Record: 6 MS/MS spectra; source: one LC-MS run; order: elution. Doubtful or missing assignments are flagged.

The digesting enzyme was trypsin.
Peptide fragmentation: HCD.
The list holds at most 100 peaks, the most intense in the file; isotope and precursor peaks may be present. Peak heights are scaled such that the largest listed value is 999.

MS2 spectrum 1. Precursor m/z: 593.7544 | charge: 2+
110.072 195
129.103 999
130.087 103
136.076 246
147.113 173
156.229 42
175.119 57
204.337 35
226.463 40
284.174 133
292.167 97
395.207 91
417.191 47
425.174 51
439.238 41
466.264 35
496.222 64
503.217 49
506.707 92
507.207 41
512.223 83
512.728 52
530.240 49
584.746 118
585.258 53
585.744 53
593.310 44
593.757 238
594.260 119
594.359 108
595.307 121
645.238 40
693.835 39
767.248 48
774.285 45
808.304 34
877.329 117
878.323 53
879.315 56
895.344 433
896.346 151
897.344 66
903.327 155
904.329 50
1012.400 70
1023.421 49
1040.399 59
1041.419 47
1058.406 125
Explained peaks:
immonium H 110.072
y(1)-H2O 129.103
y(1)-NH3 130.087
immonium Y 136.076
y(1) 147.113
y(2) 284.174
b(2) 292.167
y(3)-H2O 395.207
y(8)-H2O 2+ 503.217
y(8) 2+ 512.223
y(8) 2+ iso1 512.728
parent-H2O 2+ 584.746
parent 2+ 593.757
parent 2+ iso1 594.260
b(5) 645.238
b(6) 774.285
y(6) 808.304
y(7)-H2O 877.329
y(7) 895.344
y(7) iso1 896.346
y(7) iso2 897.344
b(7) 903.327
b(7) iso1 904.329
a(8) 1012.400
y(8) 1023.421
b(8) 1040.399
Candidates, best first:
- YKSEDEEHK plus a sodium ion in place of a proton (+21.982 Da), site not determined | 0.90
Neutral mass: 1185.494 Da

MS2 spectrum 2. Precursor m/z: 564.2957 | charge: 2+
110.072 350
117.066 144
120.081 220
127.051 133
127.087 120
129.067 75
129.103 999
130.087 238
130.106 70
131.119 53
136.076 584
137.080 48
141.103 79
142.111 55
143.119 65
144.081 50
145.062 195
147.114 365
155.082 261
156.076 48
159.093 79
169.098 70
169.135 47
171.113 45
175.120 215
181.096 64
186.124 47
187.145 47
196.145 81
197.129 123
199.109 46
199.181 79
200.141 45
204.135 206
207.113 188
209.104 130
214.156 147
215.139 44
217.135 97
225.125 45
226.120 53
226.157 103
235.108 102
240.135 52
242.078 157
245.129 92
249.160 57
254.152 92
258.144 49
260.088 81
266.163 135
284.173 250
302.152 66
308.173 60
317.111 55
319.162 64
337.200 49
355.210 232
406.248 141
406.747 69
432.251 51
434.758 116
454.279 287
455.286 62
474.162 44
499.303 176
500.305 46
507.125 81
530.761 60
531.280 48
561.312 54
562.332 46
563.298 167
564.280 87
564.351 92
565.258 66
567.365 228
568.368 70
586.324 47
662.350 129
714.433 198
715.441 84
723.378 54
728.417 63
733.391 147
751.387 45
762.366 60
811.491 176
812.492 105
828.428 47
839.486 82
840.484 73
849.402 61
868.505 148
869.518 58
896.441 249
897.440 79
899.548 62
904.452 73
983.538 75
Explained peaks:
immonium H 110.072
a(2) 117.066
immonium F 120.081
b(2)-H2O 127.051
y(1)-H2O 129.103
y(1)-NH3 130.087
y(1)-H2O iso1 130.106
b(2) 145.062
y(1) 147.114
b(3)-H2O 242.078
b(3) 260.088
y(2)-H2O 266.163
y(2) 284.173
internal GPF 302.152
internal VAH 308.173
b(4) 317.111
y(3)-H2O 337.200
y(3) 355.210
y(7) 2+ 406.248
y(7) 2+ iso1 406.747
y(8) 2+ 434.758
y(4) 454.279
y(4) iso1 455.286
y(5) 567.365
y(5) iso1 568.368
y(6) 714.433
y(6) iso1 715.441
y(7) 811.491
y(7) iso1 812.492
y(8) 868.505
y(9) 983.538
Candidates, best first:
- GSDGPFIVAHK | 0.99
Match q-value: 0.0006; Neutral mass: 1126.577 Da; Order taken from the database: G1-S2

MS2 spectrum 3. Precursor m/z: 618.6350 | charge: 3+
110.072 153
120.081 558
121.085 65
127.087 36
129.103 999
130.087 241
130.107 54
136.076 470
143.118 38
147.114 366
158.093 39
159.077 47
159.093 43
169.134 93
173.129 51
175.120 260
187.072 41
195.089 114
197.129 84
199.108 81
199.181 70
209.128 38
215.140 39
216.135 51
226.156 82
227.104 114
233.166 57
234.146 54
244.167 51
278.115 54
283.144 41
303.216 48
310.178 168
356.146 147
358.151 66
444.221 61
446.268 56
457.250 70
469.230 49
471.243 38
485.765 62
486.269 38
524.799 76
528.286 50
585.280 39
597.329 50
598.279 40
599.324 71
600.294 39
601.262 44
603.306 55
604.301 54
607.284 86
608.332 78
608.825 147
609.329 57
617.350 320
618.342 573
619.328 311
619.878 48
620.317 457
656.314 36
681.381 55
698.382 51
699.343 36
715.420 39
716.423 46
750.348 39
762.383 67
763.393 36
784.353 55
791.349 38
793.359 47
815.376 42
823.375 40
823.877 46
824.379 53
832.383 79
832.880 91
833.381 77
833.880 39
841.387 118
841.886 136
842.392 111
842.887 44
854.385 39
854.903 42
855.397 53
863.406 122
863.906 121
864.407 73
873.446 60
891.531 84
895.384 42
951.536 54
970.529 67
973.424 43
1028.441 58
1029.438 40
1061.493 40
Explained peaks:
immonium F 120.081
immonium F iso1 121.085
y(1)-H2O 129.103
y(1)-NH3 130.087
y(1)-H2O iso1 130.107
immonium Y 136.076
y(1) 147.114
b(2)-NH3 209.128
b(2) 226.156
y(2) 310.178
internal PEE 356.146
y(3) 457.250
internal PEEI 469.230
b(8) 2+ 471.243
y(4) 528.286
b(5) 597.329
y(5) 599.324
b(6) 698.382
b(12) 2+ 699.343
y(12) 2+ 750.348
y(6) 762.383
b(14) 2+ 854.385
y(14)-NH3 2+ 854.903
y(14) 2+ 863.406
y(14) 2+ iso1 863.906
y(14) 2+ iso2 864.407
y(7)-H2O 895.384
y(8) 1028.441
y(8) iso1 1029.438
Candidates, best first:
- KPEEITKDEYAAFYK + a sodium ion in place of a proton (+21.982 Da) (site open) | 0.90
Neutral mass: 1852.883 Da

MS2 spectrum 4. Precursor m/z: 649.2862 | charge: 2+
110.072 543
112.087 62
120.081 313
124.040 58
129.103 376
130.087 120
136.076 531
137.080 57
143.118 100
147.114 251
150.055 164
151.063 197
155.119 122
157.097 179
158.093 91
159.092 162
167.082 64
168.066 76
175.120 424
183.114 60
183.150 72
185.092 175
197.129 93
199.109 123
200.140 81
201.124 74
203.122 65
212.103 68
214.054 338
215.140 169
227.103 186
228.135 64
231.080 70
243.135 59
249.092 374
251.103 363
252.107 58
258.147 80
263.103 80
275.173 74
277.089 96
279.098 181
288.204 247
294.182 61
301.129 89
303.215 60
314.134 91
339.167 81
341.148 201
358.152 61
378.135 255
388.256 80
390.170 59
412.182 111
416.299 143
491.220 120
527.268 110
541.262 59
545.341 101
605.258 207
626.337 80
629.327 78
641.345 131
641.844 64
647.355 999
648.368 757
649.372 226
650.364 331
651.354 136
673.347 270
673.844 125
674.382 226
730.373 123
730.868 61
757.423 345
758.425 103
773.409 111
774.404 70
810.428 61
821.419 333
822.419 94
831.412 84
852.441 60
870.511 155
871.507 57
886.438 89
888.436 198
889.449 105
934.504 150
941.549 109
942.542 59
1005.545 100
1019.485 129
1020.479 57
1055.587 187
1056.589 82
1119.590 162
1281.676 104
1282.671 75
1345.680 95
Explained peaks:
immonium H 110.072
immonium R-NH3 112.087
immonium F 120.081
immonium Y 136.076
immonium Y iso1 137.080
y(1)-NH3 158.093
y(1) 175.120
a(2) 251.103
a(2) iso1 252.107
b(2) 279.098
y(4) 527.268
y(5) 626.337
y(6) 773.409
y(7) 888.436
y(8) 1019.485
y(8) iso1 1020.479
Candidates, best first:
- DYMDFVQSHR | 0.85
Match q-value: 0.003; Neutral mass: 1296.558 Da; Order taken from the database: D1-Y2, Q7-H9

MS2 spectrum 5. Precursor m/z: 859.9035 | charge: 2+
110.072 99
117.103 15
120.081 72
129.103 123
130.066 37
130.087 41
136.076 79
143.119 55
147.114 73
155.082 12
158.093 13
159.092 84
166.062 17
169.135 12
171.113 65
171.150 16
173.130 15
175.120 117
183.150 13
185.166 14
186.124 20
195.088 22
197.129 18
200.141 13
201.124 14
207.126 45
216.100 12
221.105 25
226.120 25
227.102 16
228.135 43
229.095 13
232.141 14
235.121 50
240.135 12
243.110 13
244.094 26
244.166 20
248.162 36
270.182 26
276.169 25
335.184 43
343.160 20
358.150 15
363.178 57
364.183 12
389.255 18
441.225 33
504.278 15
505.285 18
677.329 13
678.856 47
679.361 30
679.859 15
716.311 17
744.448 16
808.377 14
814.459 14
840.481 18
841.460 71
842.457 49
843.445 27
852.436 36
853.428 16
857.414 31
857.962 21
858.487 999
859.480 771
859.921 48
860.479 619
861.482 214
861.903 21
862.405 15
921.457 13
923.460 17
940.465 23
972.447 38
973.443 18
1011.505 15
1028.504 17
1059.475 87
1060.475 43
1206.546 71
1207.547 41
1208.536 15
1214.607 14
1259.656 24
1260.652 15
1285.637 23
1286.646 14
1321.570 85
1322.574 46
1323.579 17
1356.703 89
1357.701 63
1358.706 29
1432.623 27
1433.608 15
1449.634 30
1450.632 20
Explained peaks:
immonium F 120.081
a(2) 143.119
y(1)-NH3 158.093
b(2) 171.113
y(1) 175.120
b(3) 270.182
y(2) 276.169
internal VQD 343.160
y(3) 389.255
y(4) 504.278
y(12)-H2O 2+ 716.311
y(7) 857.414
y(8) 972.447
y(8) iso1 973.443
y(9) 1059.475
y(9) iso1 1060.475
y(10) 1206.546
y(10) iso1 1207.547
y(11) 1321.570
y(11) iso1 1322.574
y(11) iso2 1323.579
y(12) 1449.634
y(12) iso1 1450.632
Candidates, best first:
- GLVQDFSDD[Dehydrated]QQDITR | 0.80
Neutral mass: 1717.792 Da

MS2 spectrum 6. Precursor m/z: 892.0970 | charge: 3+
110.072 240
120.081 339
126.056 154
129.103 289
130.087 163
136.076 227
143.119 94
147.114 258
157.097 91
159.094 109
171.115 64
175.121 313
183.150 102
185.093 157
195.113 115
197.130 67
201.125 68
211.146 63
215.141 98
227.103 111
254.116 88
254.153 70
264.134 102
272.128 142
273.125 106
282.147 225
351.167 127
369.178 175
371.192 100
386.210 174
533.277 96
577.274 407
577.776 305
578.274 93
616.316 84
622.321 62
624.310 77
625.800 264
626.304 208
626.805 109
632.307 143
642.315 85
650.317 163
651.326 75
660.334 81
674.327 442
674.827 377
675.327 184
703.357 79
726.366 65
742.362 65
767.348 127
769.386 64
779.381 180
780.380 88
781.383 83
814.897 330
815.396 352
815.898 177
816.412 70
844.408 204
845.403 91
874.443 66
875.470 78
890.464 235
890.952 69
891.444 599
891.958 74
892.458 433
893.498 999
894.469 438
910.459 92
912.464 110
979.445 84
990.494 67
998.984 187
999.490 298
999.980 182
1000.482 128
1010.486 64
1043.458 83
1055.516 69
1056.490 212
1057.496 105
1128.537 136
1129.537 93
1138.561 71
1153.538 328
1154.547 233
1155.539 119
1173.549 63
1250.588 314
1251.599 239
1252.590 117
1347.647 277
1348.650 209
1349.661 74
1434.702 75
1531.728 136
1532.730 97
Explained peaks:
immonium F 120.081
immonium Y 136.076
y(1) 175.121
b(2)-H2O 185.093
internal SPP-H2O 264.134
b(3)-H2O 272.128
internal SPP 282.147
internal SPPS 369.178
b(4)-H2O 371.192
y(9) 2+ 577.274
y(9) 2+ iso1 577.776
y(9) 2+ iso2 578.274
y(10) 2+ 625.800
y(10) 2+ iso1 626.304
y(10) 2+ iso2 626.805
y(11) 2+ 674.327
y(11) 2+ iso1 674.827
y(11) 2+ iso2 675.327
internal PDFMIY 767.348
y(14) 2+ 814.897
y(14) 2+ iso1 815.396
y(14) 2+ iso2 815.898
y(6) 844.408
y(6) iso1 845.403
y(18) 2+ 998.984
y(18) 2+ iso1 999.490
y(8) 1056.490
y(8) iso1 1057.496
y(9) 1153.538
y(9) iso1 1154.547
y(10) 1250.588
y(10) iso1 1251.599
y(11) 1347.647
y(11) iso1 1348.650
y(11) iso2 1349.661
y(13) 1531.728
y(13) iso1 1532.730
Candidates, best first:
- TTSVTTSPPSSPPSPPPPDFMIYDR | 0.90
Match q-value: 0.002; Neutral mass: 2673.269 Da; Order taken from the database: T1-S7, P8-S11, P13-S14, P18-D19, F20-D24